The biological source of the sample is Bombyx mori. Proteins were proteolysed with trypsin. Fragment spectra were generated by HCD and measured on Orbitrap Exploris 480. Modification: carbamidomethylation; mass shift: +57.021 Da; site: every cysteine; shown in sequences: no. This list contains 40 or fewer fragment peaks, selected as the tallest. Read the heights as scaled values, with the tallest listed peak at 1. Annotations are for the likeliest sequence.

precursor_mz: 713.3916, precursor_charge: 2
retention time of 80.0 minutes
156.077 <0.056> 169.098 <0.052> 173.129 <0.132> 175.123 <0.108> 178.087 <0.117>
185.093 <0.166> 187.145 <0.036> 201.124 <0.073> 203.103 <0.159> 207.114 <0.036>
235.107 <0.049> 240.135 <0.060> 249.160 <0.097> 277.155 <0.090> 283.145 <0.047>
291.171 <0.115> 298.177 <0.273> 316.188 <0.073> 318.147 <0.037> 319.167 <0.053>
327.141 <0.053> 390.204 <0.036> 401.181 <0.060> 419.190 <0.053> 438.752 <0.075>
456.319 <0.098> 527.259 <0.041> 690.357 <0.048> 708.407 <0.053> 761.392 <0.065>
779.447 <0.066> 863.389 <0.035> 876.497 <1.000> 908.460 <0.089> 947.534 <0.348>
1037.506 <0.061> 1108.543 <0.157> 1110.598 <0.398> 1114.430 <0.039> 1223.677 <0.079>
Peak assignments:
  169.098 int AP
  173.129 int TV-CO
  185.093 b2-H2O
  201.124 int TV
  203.103 b2
  207.114 int YA-CO
  235.107 int YA
  240.135 int APA
  249.160 int IY-CO
  277.155 int IY
  298.177 b3-H2O
  316.188 b3
  438.752 y8 2+
  708.407 y6
  779.447 y7
  876.497 y8
  947.534 y9
  1110.598 y10
  1223.677 y11
Best candidate: TTIYAPAAYTVVR, probability 99%
Chemical formula: C66H104N16O19; Calculated monoisotopic mass: 1424.7664 Da; Explained intensity: 70%; Bond coverage: 6 of 12; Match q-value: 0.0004